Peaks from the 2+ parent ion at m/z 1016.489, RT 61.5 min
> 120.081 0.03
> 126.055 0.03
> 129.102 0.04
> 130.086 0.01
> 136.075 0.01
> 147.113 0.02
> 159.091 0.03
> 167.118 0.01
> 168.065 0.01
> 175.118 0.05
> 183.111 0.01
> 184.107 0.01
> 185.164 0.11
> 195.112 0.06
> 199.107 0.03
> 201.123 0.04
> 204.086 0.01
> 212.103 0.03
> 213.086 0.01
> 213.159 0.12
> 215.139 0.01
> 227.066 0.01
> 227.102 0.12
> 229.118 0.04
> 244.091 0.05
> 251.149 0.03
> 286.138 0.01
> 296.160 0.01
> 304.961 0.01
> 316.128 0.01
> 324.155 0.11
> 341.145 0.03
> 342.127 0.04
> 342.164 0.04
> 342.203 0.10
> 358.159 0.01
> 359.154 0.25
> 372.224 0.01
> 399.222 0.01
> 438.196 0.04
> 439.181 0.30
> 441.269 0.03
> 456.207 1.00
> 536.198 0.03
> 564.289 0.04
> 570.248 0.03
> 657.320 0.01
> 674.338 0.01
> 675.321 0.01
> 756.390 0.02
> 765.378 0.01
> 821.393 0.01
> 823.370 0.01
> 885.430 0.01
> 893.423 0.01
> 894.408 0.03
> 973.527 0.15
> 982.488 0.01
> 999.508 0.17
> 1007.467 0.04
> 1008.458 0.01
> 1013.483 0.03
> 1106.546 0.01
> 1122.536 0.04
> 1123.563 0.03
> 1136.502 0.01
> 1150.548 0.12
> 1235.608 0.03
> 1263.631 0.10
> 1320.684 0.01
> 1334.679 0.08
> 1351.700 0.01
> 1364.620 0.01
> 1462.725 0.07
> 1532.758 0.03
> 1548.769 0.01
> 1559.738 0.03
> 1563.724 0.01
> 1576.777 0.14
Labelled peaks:
- immonium W, 159.091
- internal PP-CO, 167.118
- internal NP-CO, 184.107
- a2, 185.164
- internal PP, 195.112
- internal PE-CO, 199.107
- internal VE-CO, 201.123
- internal NP, 212.103
- b2, 213.159
- internal PE, 227.102
- internal VE, 229.118
- y2-H2O, 244.091
- internal HL, 251.149
- internal EW, 316.128
- internal PPE, 324.155
- y3-H2O, 341.145
- y3-NH3, 342.127
- b3, 342.203
- internal EVE, 358.159
- y3, 359.154
- y4-H2O, 438.196
- y4-NH3, 439.181
- b4, 441.269
- y4, 456.207
- y5, 570.248
- b6, 756.390
- b7, 885.430
- b8, 1013.483
- b9, 1150.548
- b10, 1263.631
- b11, 1334.679
- b12, 1462.725
- a13, 1548.769
- b13-NH3, 1559.738
- b13, 1576.777
Match: LVEVEWEQHLAQNPPEN (confidence 99%)
Calculated monoisotopic mass: 2030.9698 Da | Matched intensity: 74% | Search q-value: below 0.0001 | From protein: Interferon-stimulated 20 kDa exonuclease-like 2 (Isg20l2, Q3U1G5) | Residues: 352-368 | Protein's organism: Mus musculus

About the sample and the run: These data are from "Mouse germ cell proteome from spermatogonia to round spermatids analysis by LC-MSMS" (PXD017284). The biological source of the sample is Mus musculus. Sample conditions: material: male germ cells; fraction: fraction 1. Protease: trypsin. The peptide ions were fragmented by HCD; the mass spectrometer was Q Exactive HF.